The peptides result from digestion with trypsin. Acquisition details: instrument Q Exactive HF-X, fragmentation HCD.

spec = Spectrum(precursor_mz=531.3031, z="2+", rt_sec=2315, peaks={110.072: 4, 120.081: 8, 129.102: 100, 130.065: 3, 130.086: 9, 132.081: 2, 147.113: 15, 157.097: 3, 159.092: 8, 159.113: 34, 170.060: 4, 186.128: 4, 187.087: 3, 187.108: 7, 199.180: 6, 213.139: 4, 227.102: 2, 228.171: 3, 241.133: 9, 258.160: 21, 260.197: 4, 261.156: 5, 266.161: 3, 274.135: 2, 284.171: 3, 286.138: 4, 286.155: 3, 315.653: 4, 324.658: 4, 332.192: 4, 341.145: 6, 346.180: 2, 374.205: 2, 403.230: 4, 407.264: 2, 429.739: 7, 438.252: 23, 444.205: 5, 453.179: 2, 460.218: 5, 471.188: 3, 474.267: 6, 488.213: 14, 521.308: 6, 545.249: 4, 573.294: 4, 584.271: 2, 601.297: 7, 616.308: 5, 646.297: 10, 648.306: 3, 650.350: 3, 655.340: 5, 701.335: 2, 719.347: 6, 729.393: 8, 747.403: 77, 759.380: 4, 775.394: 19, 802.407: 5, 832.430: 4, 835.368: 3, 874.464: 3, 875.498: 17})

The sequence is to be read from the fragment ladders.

A precursor at m/z 531.3031 with charge 2+ means a neutral mass of 1060.592 Da.

y ions, from the C-terminus, starting at water plus a proton (19.018):
y1 147.113: +128.095 = K
y2 260.197: +113.084 = L/I
y3 407.264: +147.067 = F
y4 521.308: +114.044 = N
y5 650.350: +129.042 = E
y6 747.403: +97.053 = P
y7 875.498: +128.095 = K
Interval from the last y ion to the full peptide (MH+): 186.10 = possibly S + V

b-ion ladder, read starting at the N-terminus, from a single proton (1.007):
b2 187.108: +186.101 = possibly S + V
b? 655.340: +468.232 = an unresolved gap
b? 802.407: +147.067 = F
Beyond the last b ion, up to the whole peptide (MH+, less water): 241.18 = possibly K + L/I

These singly charged ions give only part of the sequence: {186.101}KPENFLK. Any L could be I.

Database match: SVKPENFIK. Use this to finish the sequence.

186.101 = SV (calculated 186.100)
Calculated mass 1060.592 Da; observed 1060.592 Da.

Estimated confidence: 99%
Fragment assignments:
120.081  F immonium
129.102  y_1-H2O+
130.086  y_1-NH3+
147.113  y_1+
159.113  a_2+
187.108  b_2+
227.102  int. PE
228.171  int. VK
260.197  y_2+
261.156  y_4++
341.145  int. PEN
374.205  y_6++
407.264  y_3+
429.739  y_7-NH3++
438.252  y_7++
521.308  y_4+
601.297  int. PENFI
650.350  y_5+
655.340  b_6+
729.393  y_6-H2O+
747.403  y_6+
802.407  b_7+
875.498  y_7+
Probably mixed in: WVSDVAAAGGK/2 at m/z 530.78, with b_2+ 286.155, y_4+ 332.192, y_5+ 403.230, y_6+ 474.267, b_4+ 488.213, y_9+ 775.394, y_10+ 874.464